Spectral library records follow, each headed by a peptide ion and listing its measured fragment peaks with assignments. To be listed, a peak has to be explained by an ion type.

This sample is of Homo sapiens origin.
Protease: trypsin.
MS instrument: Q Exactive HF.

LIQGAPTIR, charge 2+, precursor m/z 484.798
742.421 = 1000 y7 | 199.181 = 841 a2 | 614.363 = 754 y6 | 362.709 = 441 y7-H2O 2+ | 175.119 = 348 y1 | 725.395 = 272 y7-NH3 | 243.655 = 218 y4 2+ | 227.175 = 154 b2 | 197.128 = 120 TI-H2O internal | 226.119 = 117 GAP internal |
469.278 = 112 y4-NH3 | 354.175 = 112 QGAP internal | 215.139 = 108 TI internal | 557.343 = 107 y5 | 389.251 = 101 y3 | 724.409 = 77 y7-H2O | 288.202 = 76 y2 | 242.151 = 74 IQ internal | 257.125 = 71 QGA internal | 141.102 = 67 AP-CO internal |
186.088 = 58 QG internal | 855.508 = 57 y8 | 169.096 = 52 AP internal | 129.066 = 50 GA internal | 171.114 = 48 PT-CO internal | 199.107 = 48 PT internal | 181.096 = 48 PT-H2O internal | 271.178 = 42 y2-NH3 | 158.093 = 41 y1-NH3
Confidence: 99%

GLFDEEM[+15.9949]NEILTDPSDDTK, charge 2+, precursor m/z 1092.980
662.300 = 1000 y6 | 991.459 = 323 y9 | 878.375 = 258 y8 | 120.081 = 208 imm. F | 777.326 = 200 y7 | 1104.542 = 142 y10 | 248.161 = 99 y2 | 143.118 = 93 a2 | 644.289 = 93 y6-H2O | 1347.630 = 75 y12 |
1081.412 = 58 b9 | 363.187 = 57 y3 | 1064.388 = 52 b9-NH3 | 171.113 = 52 b2 | 263.103 = 51 FD internal | 1233.590 = 50 y11 | 478.216 = 49 y4 | 565.246 = 47 y5 | 147.113 = 42 y1 | 391.128 = 38 EM[+15.9949]N internal |
392.146 = 37 FDE internal | 129.102 = 33 y1-H2O | 973.449 = 32 y9-H2O | 1494.663 = 31 y13 | 1017.419 = 31 b9-CH4SO | 691.289 = 30 b6 | 374.121 = 30 DEE internal | 1430.674 = 28 y13-CH4SO | 1194.500 = 28 b10 | 520.170 = 28 EEM[+15.9949]N internal |
544.237 = 27 b5-H2O | 433.211 = 26 b4 | 244.094 = 24 NE internal | 673.278 = 24 b6-H2O | 1623.713 = 23 y14 | 838.328 = 23 b7 | 262.086 = 22 M[+15.9949]N internal | 860.362 = 22 y8-H2O | 245.077 = 21 DE internal | 1559.708 = 20 y14-CH4SO |
562.250 = 20 b5 | 300.120 = 20 DPS internal | 318.183 = 20 b3 | 935.340 = 20 b8-NH3 | 974.439 = 19 y9-NH3 | 1086.526 = 18 y10-H2O | 1215.568 = 17 y11-H2O
Confidence: 99%